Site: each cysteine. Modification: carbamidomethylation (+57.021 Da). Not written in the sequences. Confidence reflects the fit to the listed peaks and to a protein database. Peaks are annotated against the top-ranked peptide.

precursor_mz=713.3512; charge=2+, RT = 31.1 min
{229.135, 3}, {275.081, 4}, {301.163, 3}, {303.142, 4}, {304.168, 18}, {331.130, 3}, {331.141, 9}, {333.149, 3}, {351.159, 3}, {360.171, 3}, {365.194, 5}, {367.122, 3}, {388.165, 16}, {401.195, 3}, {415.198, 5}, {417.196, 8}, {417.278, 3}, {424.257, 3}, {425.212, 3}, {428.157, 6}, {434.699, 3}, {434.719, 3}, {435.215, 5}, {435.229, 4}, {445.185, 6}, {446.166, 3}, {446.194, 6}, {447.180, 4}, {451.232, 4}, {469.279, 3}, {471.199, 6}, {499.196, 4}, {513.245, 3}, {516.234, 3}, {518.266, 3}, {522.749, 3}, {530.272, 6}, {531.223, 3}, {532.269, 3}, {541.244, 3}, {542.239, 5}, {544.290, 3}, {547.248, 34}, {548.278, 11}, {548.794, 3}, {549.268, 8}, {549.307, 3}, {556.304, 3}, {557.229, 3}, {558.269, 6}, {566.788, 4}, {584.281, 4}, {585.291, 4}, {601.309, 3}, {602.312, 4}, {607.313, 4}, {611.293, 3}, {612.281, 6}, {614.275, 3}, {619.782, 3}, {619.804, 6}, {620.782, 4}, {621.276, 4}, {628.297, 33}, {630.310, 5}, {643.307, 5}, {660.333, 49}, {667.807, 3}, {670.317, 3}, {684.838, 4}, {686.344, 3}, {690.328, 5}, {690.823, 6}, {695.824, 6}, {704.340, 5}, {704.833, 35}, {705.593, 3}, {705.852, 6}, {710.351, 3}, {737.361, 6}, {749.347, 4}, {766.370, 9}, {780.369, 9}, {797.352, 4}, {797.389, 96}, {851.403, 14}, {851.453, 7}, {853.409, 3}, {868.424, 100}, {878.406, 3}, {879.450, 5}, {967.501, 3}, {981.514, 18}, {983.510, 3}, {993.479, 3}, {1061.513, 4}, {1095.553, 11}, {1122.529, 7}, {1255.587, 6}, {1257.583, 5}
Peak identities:
- y4+, 547.248
- y5+, 660.333
- y6+, 797.389
- y7+, 868.424
- y7++, 434.719
- y8+, 981.514
- y9+, 1095.553
- y9++, 548.278
- y10+, 1255.587
- y10++, 628.297
- y11++, 684.838
- b3+, 331.141
- b4+, 445.185
- b5+, 558.269
- b7+, 766.370
- b8+, 879.450
- b9+, 993.479
- b10+, 1122.529
- y3-H2O+, 415.198
- y5-NH3+, 643.307
- y6-NH3+, 780.369
- y7-NH3+, 851.403
- y10-NH3++, 619.782
- b4-NH3+, 428.157
- b5-NH3+, 541.244
- b6-H2O+, 611.293
- b6-NH3+, 612.281
- b7-NH3+, 749.347
- a3+, 303.142
- a5+, 530.272
- a8+, 851.453
- precursor-H2O++, 704.340
- precursor-NH3++, 704.833
- int(CN), 275.081
- int(HLN), 365.194
- int(LCN), 388.165
What it could be:
  GLCNLAHLNEER | confident
Modified residues: only the fixed ones | Precursor error: +3.4 ppm | Share of listed intensity explained: 68% | Bond coverage: 10 of 11 | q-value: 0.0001 | Measured neutral mass: 1424.688 Da

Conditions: Sample from Adineta vaga. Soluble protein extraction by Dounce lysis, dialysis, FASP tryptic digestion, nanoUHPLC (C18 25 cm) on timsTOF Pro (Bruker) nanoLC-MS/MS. Sample details: material: whole animal soluble protein extract. Digestion of the proteins employed trypsin. Note that the instrument was timsTOF Pro.